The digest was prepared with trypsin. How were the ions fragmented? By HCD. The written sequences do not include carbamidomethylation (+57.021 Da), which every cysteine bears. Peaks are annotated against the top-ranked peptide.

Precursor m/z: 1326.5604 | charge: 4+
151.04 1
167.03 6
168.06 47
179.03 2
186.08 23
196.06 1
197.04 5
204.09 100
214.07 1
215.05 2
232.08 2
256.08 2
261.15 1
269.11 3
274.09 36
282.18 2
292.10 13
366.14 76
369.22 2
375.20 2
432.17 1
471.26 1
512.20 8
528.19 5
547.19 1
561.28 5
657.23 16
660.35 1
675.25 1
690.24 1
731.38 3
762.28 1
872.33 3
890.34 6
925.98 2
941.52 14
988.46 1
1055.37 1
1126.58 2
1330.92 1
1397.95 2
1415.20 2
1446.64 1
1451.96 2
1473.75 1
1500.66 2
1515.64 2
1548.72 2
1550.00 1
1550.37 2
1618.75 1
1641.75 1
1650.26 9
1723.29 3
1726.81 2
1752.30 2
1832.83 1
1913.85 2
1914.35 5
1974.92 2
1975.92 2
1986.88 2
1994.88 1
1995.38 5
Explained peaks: y3 +GGK = 261.15 | y4 +N = 375.20 | y5 +W = 561.28 | y6 +V = 660.35 | y7 +A = 731.38 | y9 +PI = 941.52 | y9^2 = 471.26 | y14 = 1473.75 | b2 +MH = 269.11 | b3 +Y = 432.17 | b4 +D = 547.19 | b5 +Q = 675.25 | b6 +S = 762.28 | b7 +Q = 890.34 | b7-H2O = 872.33 | HexNAc-2H2O oxonium = 168.06 | HexNAc-H2O oxonium = 186.08 | HexNAc oxonium = 204.09 | NeuAc-H2O oxonium = 274.09 | NeuAc oxonium = 292.10 | HexHexNAc oxonium = 366.14 | HexHexNAcFuc oxonium = 512.20 | Hex2HexNAc oxonium = 528.19 | HexHexNAcNeuAc oxonium = 657.23 | Y0^2 = 1548.72 | Y1^2 = 1650.26 | Y1+Fuc^2 = 1723.29 | Y3^2 = 1832.83 | Y4^2 = 1913.85 | Y5^2 = 1994.88 | int. PIA = 282.18 | Y4^2 13C = 1914.35 | Y5^2 13C = 1995.38
Candidate peptides:
#1 MHYDQSQPPYYNVTAM(+15.99)NVPIAVWNGGK, glycosylated (about 2206 Da of glycan, composition uncertain), taking the precursor as the M+1 isotope peak	0.90
Neutral mass: 5302.212 Da